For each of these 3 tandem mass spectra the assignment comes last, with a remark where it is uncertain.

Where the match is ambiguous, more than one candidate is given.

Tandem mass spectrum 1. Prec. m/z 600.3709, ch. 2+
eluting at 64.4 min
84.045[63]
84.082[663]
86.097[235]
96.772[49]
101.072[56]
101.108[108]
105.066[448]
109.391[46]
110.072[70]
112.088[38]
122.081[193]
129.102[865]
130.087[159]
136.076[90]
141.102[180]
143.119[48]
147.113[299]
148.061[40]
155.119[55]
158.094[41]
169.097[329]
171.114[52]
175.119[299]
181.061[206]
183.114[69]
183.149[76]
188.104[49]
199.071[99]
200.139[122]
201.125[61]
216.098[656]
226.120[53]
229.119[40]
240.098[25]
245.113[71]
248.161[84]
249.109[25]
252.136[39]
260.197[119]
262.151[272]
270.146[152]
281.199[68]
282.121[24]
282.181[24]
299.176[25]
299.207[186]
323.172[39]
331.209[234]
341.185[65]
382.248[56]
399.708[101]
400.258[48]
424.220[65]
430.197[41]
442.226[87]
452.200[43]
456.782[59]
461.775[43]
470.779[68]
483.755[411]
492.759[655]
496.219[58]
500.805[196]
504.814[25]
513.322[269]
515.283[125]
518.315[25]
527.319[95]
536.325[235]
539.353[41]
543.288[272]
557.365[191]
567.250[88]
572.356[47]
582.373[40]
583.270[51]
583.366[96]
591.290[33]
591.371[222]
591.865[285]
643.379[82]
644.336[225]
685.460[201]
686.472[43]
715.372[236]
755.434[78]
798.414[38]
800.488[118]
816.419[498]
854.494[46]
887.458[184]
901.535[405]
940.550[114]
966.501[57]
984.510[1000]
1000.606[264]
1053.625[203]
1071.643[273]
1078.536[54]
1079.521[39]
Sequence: KAVTDKPSIIK (prob. 0.50); else KAVTDKPSLIK (prob. 0.50)
Peak assignments for the first candidate: 147.113 is y1, 260.197 is y2, 557.365 is y5, 685.460 is y6, 800.488 is y7, 901.535 is y8, 1000.606 is y9, 500.805 is y9²⁺, 1071.643 is y10, 536.325 is y10²⁺, 200.139 is b2, 299.207 is b3, 400.258 is b4, 515.283 is b5, 643.379 is b6, 940.550 is b9, 470.779 is b9²⁺, 1053.625 is b10, 527.319 is b10²⁺, 129.102 is y1-H2O, 130.087 is y1-NH3, 539.353 is y5-H2O, 183.114 is b2-NH3, 281.199 is b3-H2O, 282.181 is b3-NH3, 382.248 is b4-H2O, 461.775 is b9-H2O²⁺, 518.315 is b10-H2O²⁺, 101.108 is a1, 591.371 is parent-H2O²⁺, 591.865 is parent-NH3²⁺, 341.185 is int. DKP, 84.082 is imm. K-NH3, 86.097 is imm. L/I

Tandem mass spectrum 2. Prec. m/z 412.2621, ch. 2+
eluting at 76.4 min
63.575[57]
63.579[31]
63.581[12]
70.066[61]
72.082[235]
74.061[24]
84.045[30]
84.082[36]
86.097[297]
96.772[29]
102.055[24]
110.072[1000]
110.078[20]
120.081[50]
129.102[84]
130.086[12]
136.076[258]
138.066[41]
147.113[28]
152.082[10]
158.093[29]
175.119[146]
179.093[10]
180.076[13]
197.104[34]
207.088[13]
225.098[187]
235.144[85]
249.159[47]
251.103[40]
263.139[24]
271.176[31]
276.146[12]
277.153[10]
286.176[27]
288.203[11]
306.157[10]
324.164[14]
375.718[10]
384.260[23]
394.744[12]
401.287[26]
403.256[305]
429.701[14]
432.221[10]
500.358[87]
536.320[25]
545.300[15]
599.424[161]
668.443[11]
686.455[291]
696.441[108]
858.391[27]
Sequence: HSVVLIR (prob. 0.50); else HSVVLLR (prob. 0.50)
Peak assignments for the first candidate: 175.119 is y1, 288.203 is y2, 401.287 is y3, 500.358 is y4, 599.424 is y5, 686.455 is y6, 225.098 is b2, 324.164 is b3, 536.320 is b5, 158.093 is y1-NH3, 271.176 is y2-NH3, 384.260 is y3-NH3, 668.443 is y6-H2O, 207.088 is b2-H2O, 306.157 is b3-H2O, 197.104 is a2, 403.256 is parent-H2O²⁺, 286.176 is int. SVV, 72.082 is imm. V, 86.097 is imm. L/I, 110.072 is imm. H

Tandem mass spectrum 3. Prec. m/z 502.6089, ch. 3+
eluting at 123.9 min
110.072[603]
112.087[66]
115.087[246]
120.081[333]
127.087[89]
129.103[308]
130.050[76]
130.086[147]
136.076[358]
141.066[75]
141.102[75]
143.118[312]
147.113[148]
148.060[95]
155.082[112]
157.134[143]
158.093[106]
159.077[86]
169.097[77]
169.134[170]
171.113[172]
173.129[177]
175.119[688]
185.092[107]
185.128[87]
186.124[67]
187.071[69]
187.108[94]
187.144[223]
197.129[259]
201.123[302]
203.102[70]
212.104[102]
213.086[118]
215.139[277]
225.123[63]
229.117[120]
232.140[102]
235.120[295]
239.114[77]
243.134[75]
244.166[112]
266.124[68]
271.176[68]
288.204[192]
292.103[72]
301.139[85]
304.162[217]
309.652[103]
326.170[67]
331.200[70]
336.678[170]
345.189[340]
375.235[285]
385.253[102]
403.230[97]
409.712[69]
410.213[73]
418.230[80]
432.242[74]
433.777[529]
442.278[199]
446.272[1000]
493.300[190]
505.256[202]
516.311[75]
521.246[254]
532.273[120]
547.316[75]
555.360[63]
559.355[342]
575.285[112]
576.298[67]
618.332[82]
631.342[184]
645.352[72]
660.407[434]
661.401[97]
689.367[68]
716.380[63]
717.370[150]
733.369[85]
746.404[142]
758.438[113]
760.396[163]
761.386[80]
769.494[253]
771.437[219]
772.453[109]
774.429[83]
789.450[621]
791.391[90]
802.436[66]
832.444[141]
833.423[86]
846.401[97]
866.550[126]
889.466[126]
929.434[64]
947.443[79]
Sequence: GPTHQPVETLASLR (prob. 0.65); else GPTHQPVETIASLR (prob. 0.30)
Peak assignments for the first candidate: 175.119 is y1, 288.204 is y2, 375.235 is y3, 446.272 is y4, 559.355 is y5, 660.407 is y6, 789.450 is y7, 155.082 is b2, 521.246 is b5, 309.652 is b6²⁺, 717.370 is b7, 846.401 is b8, 158.093 is y1-NH3, 271.176 is y2-NH3, 771.437 is y7-H2O, 716.380 is y13-NH3²⁺, 301.139 is b6-NH3²⁺, 929.434 is b9-H2O, 127.087 is a2, 326.170 is int. PVE, 110.072 is imm. H, 112.087 is imm. R-NH3

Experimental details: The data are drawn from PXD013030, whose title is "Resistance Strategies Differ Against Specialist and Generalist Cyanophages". Sample details: organism: Synechococcus; treatment: cyanophage infection. Digestion: trypsin. The spectra come from Q Exactive, and fragmentation was by HCD.